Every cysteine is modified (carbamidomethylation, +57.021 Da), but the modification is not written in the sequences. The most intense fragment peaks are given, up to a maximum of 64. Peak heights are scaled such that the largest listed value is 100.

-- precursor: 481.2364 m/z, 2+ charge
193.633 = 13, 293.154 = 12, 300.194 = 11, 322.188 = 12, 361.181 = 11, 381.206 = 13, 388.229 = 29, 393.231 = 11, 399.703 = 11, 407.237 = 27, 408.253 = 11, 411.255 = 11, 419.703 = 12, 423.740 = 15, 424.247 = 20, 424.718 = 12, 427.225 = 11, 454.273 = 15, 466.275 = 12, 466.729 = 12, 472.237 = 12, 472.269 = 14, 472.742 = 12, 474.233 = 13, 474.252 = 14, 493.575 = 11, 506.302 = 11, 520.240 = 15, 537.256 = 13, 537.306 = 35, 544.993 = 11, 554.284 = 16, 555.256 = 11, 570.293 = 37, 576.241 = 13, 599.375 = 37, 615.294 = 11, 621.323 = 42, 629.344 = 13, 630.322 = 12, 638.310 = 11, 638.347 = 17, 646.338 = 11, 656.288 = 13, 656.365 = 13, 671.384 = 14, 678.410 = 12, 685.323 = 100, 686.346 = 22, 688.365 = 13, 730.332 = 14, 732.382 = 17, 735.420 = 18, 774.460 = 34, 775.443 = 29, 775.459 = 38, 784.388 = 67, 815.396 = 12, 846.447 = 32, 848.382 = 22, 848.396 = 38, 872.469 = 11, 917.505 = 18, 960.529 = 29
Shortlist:
* IYDYIM(ox)K, probability 95%
PTMs: oxidation on M6 | Formula: C45H68N8O13S | Error: -4.6 ppm | Share of listed intensity explained: 28% | Cleavages seen: 4 of 6 | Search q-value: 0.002 | From protein: Type IV secretion system putative lipoprotein virB7 (bamD, A0A3M7TCI3) | Neutral mass: 960.458 Da | Order not fixed by the main ion series: I5-K7
Peak labels: y3+ = 407.24; y4+ = 570.29; y5+ = 685.32; y6+ = 848.38; b4+ = 555.26; y4-CH4SO+ = 506.30; y5-CH4SO+ = 621.32; y6-CH4SO+ = 784.39; precursor-H2O++ = 472.24; precursor-H2O++ isotope = 472.74

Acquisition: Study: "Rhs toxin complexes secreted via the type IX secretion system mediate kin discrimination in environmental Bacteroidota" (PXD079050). Sample organism: Chryseobacterium nematophagum. Sample details: material: culture supernatant (secreted proteins); time: overnight culture; extract: TCA precipitation. Proteolysis: trypsin. What were the spectra measured on? timsTOF HT.